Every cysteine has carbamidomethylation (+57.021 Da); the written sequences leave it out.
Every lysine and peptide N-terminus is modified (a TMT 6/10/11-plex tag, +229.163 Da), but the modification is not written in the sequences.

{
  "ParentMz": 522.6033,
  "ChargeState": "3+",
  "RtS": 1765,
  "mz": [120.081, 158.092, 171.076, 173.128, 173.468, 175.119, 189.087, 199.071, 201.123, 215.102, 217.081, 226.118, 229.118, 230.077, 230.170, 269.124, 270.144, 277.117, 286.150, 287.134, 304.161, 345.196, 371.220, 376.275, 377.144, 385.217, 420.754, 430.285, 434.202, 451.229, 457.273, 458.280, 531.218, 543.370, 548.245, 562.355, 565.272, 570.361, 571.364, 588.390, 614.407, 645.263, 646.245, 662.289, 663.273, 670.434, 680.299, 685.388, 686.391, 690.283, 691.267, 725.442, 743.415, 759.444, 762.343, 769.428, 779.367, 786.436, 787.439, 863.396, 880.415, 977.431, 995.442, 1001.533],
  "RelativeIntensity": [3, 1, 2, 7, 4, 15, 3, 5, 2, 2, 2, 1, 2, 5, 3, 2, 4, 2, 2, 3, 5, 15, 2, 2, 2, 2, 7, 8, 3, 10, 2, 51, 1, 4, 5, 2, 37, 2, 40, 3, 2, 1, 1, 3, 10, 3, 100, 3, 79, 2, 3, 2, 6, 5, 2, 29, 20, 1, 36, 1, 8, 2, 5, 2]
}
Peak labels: 120.08 [imm(F)] | 158.09 [y1-NH3] | 173.13 [internal TV-CO] | 175.12 [y1] | 189.09 [internal DT-CO] | 199.07 [internal DT-H2O] | 201.12 [internal TV] | 215.10 [internal VD] | 217.08 [internal DT] | 226.12 [y3²⁺] | 229.12 [internal LD] | 230.08 [internal DN] | 230.17 [tag ion] | 277.12 [internal FE] | 286.15 [y2-H2O] | 287.13 [y2-NH3] | 304.16 [y2] | 345.20 [b1] | 377.14 [internal DNF] | 430.29 [a2] | 434.20 [y3-NH3] | 451.23 [y3] | 458.28 [b2] | 543.37 [a3] | 548.25 [y4-NH3] | 565.27 [y4] | 571.36 [b3] | 662.29 [y5-H2O] | 663.27 [y5-NH3] | 680.30 [y5] | 686.39 [b4] | 759.44 [a5] | 762.34 [y6-NH3] | 769.43 [b5-H2O] | 779.37 [y6] | 787.44 [b5] | 880.42 [y7] | 977.43 [y8-H2O] | 995.44 [y8] | 1001.53 [b7]
Possible peptides: {"DLLDTVDNFER": 0.99}
PTMs: only the fixed ones
Calculated mass: 1564.7936 Da
Mass error: -3.5 ppm
Cleavages seen: 10 of 10
Protein's organism: Chaetomium thermophilum

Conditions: Sample from Thermochaetoides thermophila. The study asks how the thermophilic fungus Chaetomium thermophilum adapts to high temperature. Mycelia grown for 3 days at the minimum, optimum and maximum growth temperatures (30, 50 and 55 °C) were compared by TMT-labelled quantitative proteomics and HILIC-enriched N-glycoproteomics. Sample details: strain: CGMCC 3.17990; material: mycelium; medium: CCM medium; time: 3 days growth; temperature: 30, 50 and 55 °C mixed in one TMT set; fraction: 4. The peptides come from proteins digested with trypsin. Precursors were fragmented using HCD; instrument: Q Exactive Plus.